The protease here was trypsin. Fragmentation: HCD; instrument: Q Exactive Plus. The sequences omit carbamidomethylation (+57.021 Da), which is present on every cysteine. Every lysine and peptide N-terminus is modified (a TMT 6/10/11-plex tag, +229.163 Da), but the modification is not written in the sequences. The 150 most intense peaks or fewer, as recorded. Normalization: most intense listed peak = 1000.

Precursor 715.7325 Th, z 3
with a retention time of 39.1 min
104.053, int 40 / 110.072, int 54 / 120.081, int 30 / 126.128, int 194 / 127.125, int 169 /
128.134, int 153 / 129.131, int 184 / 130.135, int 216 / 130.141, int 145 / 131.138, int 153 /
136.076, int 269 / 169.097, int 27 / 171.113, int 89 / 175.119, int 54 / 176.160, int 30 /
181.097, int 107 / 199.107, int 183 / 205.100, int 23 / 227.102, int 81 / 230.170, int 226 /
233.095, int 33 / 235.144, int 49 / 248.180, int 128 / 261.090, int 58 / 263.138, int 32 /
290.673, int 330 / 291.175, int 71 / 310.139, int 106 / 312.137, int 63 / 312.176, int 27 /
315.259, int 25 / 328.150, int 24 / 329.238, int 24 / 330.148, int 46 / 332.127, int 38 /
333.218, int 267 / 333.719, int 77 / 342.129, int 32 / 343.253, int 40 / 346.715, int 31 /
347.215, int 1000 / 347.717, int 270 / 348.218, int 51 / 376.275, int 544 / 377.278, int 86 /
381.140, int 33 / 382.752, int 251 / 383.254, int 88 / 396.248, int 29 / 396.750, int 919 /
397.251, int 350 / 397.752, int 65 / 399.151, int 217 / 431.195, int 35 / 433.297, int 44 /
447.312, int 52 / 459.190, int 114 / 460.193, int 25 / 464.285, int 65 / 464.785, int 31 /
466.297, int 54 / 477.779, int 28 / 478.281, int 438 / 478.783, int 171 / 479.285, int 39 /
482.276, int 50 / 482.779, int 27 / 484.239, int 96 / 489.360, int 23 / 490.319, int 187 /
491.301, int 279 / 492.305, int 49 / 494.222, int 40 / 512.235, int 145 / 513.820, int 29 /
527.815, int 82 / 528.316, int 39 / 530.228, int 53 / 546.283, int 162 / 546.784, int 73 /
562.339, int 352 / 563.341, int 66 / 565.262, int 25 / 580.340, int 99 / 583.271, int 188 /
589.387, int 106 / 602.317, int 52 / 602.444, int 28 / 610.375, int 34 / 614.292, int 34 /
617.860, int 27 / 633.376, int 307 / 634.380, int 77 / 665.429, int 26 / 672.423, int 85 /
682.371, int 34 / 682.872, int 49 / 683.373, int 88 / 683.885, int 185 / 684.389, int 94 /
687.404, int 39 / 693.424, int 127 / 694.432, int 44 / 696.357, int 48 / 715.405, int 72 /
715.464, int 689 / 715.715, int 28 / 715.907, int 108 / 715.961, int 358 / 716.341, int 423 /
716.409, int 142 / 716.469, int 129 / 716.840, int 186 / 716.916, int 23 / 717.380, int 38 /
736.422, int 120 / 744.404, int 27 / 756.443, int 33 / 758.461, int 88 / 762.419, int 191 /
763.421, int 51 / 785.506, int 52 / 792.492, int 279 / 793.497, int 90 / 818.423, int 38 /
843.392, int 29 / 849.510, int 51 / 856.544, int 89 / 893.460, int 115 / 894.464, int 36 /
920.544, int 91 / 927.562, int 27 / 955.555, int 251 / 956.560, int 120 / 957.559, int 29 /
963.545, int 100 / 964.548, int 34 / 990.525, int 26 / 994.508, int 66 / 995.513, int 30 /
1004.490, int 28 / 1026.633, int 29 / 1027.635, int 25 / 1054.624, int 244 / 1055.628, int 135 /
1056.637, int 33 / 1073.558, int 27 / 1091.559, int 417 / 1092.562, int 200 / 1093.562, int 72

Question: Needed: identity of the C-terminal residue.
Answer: It is lysine (K).

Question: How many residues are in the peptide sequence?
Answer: 15 residues long.

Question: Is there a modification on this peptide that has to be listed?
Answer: Nope.

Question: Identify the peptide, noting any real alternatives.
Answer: VHNLVYVPTMEAADK
Probability correct: 0.99

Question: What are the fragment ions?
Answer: 104.053 = imm M, 110.072 = imm H, 126.128 = reporter ion, 127.125 = reporter ion, 128.134 = reporter ion, 129.131 = reporter ion, 130.135 = reporter ion, 130.141 = reporter ion, 131.138 = reporter ion, 136.076 = imm Y, 171.113 = int PT-CO, 181.097 = int PT-H2O, 199.107 = int PT, 205.100 = int TM-CO, 230.170 = tag ion, 233.095 = int TM, 235.144 = int VY-CO, 261.090 = int ME, 263.138 = int VY, 290.673 = b3^2, 291.175 = b3^2+i, 312.137 = int PTM-H2O, 329.238 = b1, 330.148 = int PTM, 332.127 = int MEA, 347.215 = b4^2, 347.717 = b4^2+i, 348.218 = b4^2+2i, 376.275 = y1, 377.278 = y1+i, 396.750 = b5^2, 397.251 = b5^2+i, 397.752 = b5^2+2i, 459.190 = int PTME, 460.193 = int PTME+i, 466.297 = b2, 478.281 = b6^2, 478.783 = b6^2+i, 479.285 = b6^2+2i, 491.301 = y2, 492.305 = y2+i, 527.815 = b7^2, 528.316 = b7^2+i, 530.228 = int PTMEA, 546.283 = y8^2, 546.784 = y8^2+i, 562.339 = y3, 563.341 = y3+i, 580.340 = b3, 617.860 = b9-H2O^2, 633.376 = y4, 634.380 = y4+i, 665.429 = a4, 693.424 = b4, 694.432 = b4+i, 744.404 = y5-H2O, 762.419 = y5, 763.421 = y5+i, 792.492 = b5, 793.497 = b5+i, 893.460 = y6, 894.464 = y6+i, 927.562 = a6, 955.555 = b6, 956.560 = b6+i, 957.559 = b6+2i, 994.508 = y7, 995.513 = y7+i, 1026.633 = a7, 1027.635 = a7+i, 1054.624 = b7, 1055.628 = b7+i, 1056.637 = b7+2i, 1073.558 = y8-H2O, 1091.559 = y8, 1092.562 = y8+i, 1093.562 = y8+2i

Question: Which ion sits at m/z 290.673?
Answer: The ion at m/z 290.673 is b3^2, corresponding to the first 3 residues (VHN), charge 2+.

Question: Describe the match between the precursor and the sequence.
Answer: m/z (calc) = 715.7308; error = +2.4 ppm.

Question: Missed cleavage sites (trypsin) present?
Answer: Count: 0.